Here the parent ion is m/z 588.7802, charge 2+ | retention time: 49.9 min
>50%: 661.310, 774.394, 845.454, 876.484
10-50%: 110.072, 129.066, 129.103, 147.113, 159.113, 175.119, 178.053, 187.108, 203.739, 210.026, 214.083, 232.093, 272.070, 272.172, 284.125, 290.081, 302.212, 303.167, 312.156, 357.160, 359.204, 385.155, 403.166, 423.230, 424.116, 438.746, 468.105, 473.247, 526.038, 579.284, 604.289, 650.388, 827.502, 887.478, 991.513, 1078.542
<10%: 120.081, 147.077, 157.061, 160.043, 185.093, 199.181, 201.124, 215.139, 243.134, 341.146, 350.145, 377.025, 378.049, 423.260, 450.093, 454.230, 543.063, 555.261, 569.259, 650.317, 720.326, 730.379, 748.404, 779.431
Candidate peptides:
* EC(+57.02)ILGMNPSR (99%)
Molecular formula: C47H81N15O16S2; Monoisotopic mass: 1175.5427 Da; Mass error: +2.7 ppm; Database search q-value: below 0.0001; From protein: Isoform AML-1G of Runt-related transcription factor 1 (RUNX1, Q01196-8); Protein positions: 20-29; Organism: Homo sapiens; Precursor neutral mass: 1175.546 Da; Stretches of unproven order: E1-C2, P8-S9
Fragment ions:
ion	m/z
y1	175.119
b2-H2O	272.070
b2	290.081
y3	359.204
b3-H2O	385.155
b3	403.166
y4	473.247
b5-H2O	555.261
y5	604.289
y6	661.310
y7	774.394
y8	887.478
Probably mixed in: VSDPENLYLK/2 at m/z 589.31, with y1 147.113, b2 187.108, y3 423.260, y5 650.388, y6 779.431, y7 876.484, y8 991.513, y9 1078.542

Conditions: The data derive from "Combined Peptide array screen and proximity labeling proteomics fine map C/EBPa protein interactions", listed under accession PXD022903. Organism(s): Homo sapiens. Conditions of this sample: strain: NB4; material: cells; extract: neutravidin pulldown of biotinylated proteins; method: BioID, label-free DDA, Q Exactive HF-X. The proteins underwent trypsin digestion. Fragmentation used: HCD.